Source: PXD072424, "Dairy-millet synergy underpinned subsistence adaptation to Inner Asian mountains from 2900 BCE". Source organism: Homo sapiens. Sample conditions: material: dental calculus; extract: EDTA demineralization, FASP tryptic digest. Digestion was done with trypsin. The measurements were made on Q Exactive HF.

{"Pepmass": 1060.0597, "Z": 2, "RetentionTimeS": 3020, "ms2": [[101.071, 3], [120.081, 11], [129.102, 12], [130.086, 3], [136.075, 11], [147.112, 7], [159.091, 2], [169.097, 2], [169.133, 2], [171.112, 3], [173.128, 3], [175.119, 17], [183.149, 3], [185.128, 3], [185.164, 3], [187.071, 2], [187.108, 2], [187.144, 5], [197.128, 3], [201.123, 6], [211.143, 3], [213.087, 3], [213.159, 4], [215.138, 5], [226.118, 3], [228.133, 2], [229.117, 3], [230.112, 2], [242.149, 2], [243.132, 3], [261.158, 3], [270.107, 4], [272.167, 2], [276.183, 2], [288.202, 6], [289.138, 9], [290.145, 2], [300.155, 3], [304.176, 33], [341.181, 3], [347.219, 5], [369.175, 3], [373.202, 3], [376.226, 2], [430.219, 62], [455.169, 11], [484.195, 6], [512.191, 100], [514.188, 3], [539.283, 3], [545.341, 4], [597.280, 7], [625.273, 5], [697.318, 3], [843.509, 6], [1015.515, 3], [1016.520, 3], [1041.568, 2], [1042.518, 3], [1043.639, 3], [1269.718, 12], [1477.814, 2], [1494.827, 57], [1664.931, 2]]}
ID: RFC[Trioxidation]GLPQPETVGQLGTVLR 90%
Modified residues: trioxidation on C3; Matched intensity: 61%; Protein match: Myeloperoxidase (MPO, P05164); Measured neutral mass: 2118.105 Da; Order not fixed by the main ion series: R1-F2, P6-Q7, P8-V11, G12-L14, G15-V17
Peak annotations: 512.191 is b4, 1494.827 is y14, 304.176 is b2, 175.119 is y1, 1269.718 is y12, 120.081 is immonium F, 455.169 is b3, 597.280 is a5, 201.123 is internal-TV, 843.509 is y8, 484.195 is a4, 288.202 is y2, 625.273 is b5, 213.159 is internal-VL, 545.341 is y5, 185.164 is internal-VL-CO, 226.118 is internal-PQ, 101.071 is immonium Q, 211.143 is internal-LP, 173.128 is internal-TV-CO, 183.149 is internal-LP-CO, 171.112 is internal-GL, 1477.814 is y14-NH3, 276.183 is a2, 242.149 is internal-QL, 1664.931 is y16